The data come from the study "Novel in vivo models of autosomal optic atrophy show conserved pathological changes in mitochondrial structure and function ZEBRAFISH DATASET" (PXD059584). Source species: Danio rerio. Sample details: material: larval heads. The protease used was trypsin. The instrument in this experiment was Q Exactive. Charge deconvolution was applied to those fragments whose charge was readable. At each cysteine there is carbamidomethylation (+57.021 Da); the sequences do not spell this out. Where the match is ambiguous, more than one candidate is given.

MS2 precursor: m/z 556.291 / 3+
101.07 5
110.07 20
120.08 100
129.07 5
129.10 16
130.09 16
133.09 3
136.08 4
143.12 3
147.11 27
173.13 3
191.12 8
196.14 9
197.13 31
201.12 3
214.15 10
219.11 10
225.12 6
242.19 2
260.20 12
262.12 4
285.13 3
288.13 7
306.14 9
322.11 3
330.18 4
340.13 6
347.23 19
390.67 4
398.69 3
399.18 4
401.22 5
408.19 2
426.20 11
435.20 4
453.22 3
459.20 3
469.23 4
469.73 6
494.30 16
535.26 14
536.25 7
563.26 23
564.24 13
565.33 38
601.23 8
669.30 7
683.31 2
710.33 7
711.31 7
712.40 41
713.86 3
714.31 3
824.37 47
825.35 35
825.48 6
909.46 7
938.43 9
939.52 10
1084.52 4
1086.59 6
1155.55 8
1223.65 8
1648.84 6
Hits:
1. QLSDHFNIFAFSLK - 99%
Chemical formula: C79H115N19O21
Monoisotopic mass: 1665.8515 Da
Intensity explained: 79%
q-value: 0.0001
Protein: Ethanolaminephosphotransferase 1 (selenoi, A0A8M1PAB3)
Species: Danio rerio
Observed mass: 1665.851 Da
Order taken from the database: Q1-D4, F6-N7
Peak assignments: 101.07 -> a1, 110.07 -> imm(H), 120.08 -> imm(F), 129.10 -> y1-H2O, 130.09 -> y1-NH3, 147.11 -> y1, 173.13 -> internal LS-CO, 191.12 -> internal FA-CO, 201.12 -> internal LS, 214.15 -> a2, 219.11 -> internal FA, 225.12 -> b2-NH3, 242.19 -> y2-H2O, 260.20 -> y2, 262.12 -> internal FN, 285.13 -> internal HF, 288.13 -> internal AFS-H2O, 306.14 -> internal AFS, 322.11 -> internal SDH-H2O, 340.13 -> internal SDH, 347.23 -> y3, 426.20 -> b4-H2O, 453.22 -> internal FAFS, 469.23 -> b8-H2O^2+, 494.30 -> y4, 563.26 -> b5-H2O, 564.24 -> b5-NH3, 565.33 -> y5, 710.33 -> b6-H2O, 711.31 -> b6-NH3, 712.40 -> y6, 824.37 -> b7-H2O, 825.35 -> b7-NH3, 825.48 -> y7, 938.43 -> b8-NH3, 1084.52 -> b9-H2O, 1086.59 -> y9, 1155.55 -> b10-H2O, 1223.65 -> y10